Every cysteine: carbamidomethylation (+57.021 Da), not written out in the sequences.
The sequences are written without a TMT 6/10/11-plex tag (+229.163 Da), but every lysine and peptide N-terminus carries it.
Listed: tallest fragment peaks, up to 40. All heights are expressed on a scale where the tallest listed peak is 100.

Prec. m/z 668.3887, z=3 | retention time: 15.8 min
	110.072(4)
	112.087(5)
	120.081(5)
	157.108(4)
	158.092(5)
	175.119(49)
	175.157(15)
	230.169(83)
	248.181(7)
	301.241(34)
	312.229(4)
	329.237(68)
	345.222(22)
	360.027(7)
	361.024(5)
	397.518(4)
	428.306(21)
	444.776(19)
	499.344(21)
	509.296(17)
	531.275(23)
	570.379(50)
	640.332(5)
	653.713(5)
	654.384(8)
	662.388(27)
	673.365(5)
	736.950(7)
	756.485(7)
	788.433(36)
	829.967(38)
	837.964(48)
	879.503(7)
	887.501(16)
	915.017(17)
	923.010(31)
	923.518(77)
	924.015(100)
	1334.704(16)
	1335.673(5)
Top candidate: VVAAVSTEEKGEVAR 0.99
Modifications: only the fixed ones
Chemical formula: C81[13C]8H153N21[15N]2O28
Theoretical neutral mass: 2002.1464 Da
Explained intensity: 65%
Backbone bonds with an ion: 11 of 14
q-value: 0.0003
Observed mass: 2002.144 Da
Marked peaks:
175.119,y1
345.222,y3
444.776,y6²⁺
509.296,y7²⁺
1334.704,y10
788.433,y13²⁺
837.964,y14²⁺
329.237,b1
428.306,b2
499.344,b3
570.379,b4
756.485,b6
829.967,b12²⁺
879.503,b13²⁺
915.017,b14²⁺
157.108,y1-H2O
158.092,y1-NH3
301.241,a1
662.388,p-H2O³⁺
673.365,int(EEKG)
112.087,imm. R-NH3
230.169,intact tag

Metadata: Species sampled: Qipengyuania flava. Sample details: strain: 21-3; genome: CP032228; material: cells; genotype: wild type; medium: 2216E marine broth in artificial seawater. Cleaved with trypsin. Acquisition details: instrument Q Exactive Plus, fragmentation HCD.